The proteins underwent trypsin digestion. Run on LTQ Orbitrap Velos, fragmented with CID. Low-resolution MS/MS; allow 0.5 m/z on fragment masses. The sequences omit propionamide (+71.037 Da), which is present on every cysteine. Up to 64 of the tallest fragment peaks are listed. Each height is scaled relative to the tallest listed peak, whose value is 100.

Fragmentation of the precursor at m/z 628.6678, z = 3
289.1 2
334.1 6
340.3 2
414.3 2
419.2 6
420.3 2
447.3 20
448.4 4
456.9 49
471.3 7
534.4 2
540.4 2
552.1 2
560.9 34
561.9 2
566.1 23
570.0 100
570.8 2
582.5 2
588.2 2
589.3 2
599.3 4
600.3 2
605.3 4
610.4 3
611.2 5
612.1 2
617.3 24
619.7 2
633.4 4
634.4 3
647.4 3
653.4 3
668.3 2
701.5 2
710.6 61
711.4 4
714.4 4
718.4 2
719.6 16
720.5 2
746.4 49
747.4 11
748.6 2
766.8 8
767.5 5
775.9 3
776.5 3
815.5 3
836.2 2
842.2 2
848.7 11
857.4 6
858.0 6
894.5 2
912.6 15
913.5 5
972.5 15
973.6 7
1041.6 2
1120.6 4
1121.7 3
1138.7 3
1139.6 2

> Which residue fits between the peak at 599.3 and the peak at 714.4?
The spacing of 115.1 matches aspartate (D), whose residue mass is 115.0.

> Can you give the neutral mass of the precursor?
Computed: 1882.982 Da. Method: (m/z − 1.00728) × 3.

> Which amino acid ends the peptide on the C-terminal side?
Lysine, written K.

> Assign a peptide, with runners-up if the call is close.
VAYIWIPEPTDQPVQK
Conf.: confident

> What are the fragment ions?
{"570.0": "y10(2+)", "710.6": "y12-H2O(2+)", "456.9": "y8(2+)", "746.4": "b6", "560.9": "y10-H2O(2+)", "617.3": "y11-H2O(2+)", "447.3": "b4", "719.6": "y12(2+)", "912.6": "y8", "972.5": "b8", "747.4": "b6+i", "848.7": "y14-H2O(2+)", "973.6": "b8+i", "471.3": "y4", "419.2": "a4", "857.4": "y14(2+)", "334.1": "b3", "913.5": "y8+i", "605.3": "a5", "448.4": "b4+i", "714.4": "y6", "1120.6": "y10-H2O", "633.4": "b5", "599.3": "y5", "1138.7": "y10", "775.9": "y13(2+)", "1121.7": "y10-H2O+i", "1139.6": "y10+i", "894.5": "y8-H2O", "600.3": "y5+i", "1041.6": "y9"}